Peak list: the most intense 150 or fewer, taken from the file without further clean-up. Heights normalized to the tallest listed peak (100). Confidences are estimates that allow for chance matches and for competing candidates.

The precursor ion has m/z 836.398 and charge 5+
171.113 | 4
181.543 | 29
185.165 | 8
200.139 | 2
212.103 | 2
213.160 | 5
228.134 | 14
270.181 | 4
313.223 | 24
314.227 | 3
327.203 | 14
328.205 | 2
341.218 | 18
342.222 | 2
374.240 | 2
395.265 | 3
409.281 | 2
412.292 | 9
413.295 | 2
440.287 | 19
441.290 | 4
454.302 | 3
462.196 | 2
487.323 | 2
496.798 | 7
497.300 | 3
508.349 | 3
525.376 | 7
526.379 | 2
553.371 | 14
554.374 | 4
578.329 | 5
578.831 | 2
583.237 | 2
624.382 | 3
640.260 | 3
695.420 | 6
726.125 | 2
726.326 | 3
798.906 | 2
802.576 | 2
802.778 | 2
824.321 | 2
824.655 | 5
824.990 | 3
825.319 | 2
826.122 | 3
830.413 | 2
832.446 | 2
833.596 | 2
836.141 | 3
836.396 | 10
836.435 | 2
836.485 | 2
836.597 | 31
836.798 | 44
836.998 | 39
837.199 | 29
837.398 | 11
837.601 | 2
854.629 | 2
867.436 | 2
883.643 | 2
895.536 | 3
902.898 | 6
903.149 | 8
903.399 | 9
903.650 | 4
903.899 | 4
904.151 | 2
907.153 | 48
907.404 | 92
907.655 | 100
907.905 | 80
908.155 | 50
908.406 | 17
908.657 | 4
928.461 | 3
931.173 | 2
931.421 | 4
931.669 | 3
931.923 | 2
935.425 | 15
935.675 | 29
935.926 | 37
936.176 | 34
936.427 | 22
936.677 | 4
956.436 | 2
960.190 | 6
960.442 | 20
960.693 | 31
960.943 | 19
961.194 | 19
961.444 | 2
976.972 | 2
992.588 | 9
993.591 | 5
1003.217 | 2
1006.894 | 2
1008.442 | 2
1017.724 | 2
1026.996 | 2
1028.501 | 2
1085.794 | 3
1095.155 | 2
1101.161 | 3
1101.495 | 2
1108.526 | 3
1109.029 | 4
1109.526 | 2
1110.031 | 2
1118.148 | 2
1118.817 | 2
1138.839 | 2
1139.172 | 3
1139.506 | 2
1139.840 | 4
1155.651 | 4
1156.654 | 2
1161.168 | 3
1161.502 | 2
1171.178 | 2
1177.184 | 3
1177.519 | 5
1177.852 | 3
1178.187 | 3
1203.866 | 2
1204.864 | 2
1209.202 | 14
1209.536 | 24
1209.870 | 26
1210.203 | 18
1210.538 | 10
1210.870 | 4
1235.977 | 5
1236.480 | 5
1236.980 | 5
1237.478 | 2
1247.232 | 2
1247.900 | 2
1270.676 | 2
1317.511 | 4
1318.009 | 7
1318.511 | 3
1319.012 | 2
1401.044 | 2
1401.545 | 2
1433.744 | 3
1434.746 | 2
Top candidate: LGGIVLPNDGQC[+57.0215]HLENNMYTMSHYYDYPSIAHLVQK
Confidence in the match: 99%
Chemical formula: C185H277N49O56S3; Share of listed intensity explained: 31%; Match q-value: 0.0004; Protein match: Integrin beta-1 (ITGB1, P05556); Position in protein: 290-325; Protein's organism: Homo sapiens; Observed mass: 4176.954 Da; Residues the ladder does not order: L1-G2, P7-N8, D9-M18, T20-S22, S29-I30, V34-K36
Annotated peaks:
ion	m/z
b2	171.113
a3	200.139
b3	228.134
a4	313.223
a4 13C	314.227
b4	341.218
b4 13C	342.222
y3	374.240
a5	412.292
a5 13C	413.295
b5	440.287
b5 13C	441.290
y4	487.323
y9(2+)	496.798
y9(2+) 13C	497.300
a6	525.376
a6 13C	526.379
b6	553.371
b6 13C	554.374
y10(2+)	578.329
y10(2+) 13C	578.831
y5	624.382
y6	695.420
y13(2+)	798.906
p(5+)	836.396
p(5+) 13C	836.597
p(5+) 13C2	836.798
p(5+) 13C3	836.998
y14(2+)	867.436
y8	895.536
y9	992.588
y9 13C	993.591
b26(3+)	1008.442
y17(2+)	1026.996
b28(3+)	1095.155
y18(2+)	1108.526
y18(2+) 13C	1109.029
y18(2+) 13C2	1109.526
y18(2+) 13C3	1110.031
y28(3+)	1138.839
y28(3+) 13C	1139.172
y28(3+) 13C2	1139.506
y28(3+) 13C3	1139.840
y10	1155.651
y10 13C	1156.654
y30(3+)	1209.202
y30(3+) 13C	1209.536
y30(3+) 13C2	1209.870
y30(3+) 13C3	1210.203
y11	1270.676
y12	1433.744
y12 13C	1434.746

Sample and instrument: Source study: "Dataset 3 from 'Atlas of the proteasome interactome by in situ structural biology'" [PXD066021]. Source species: Homo sapiens. The sample: strain: HCT116; material: cells; genotype: RPN11 biotin-TEV tagged knock-in; treatment: in situ SDA UV crosslinking. The sample was digested using trypsin. Spectra from Orbitrap Eclipse.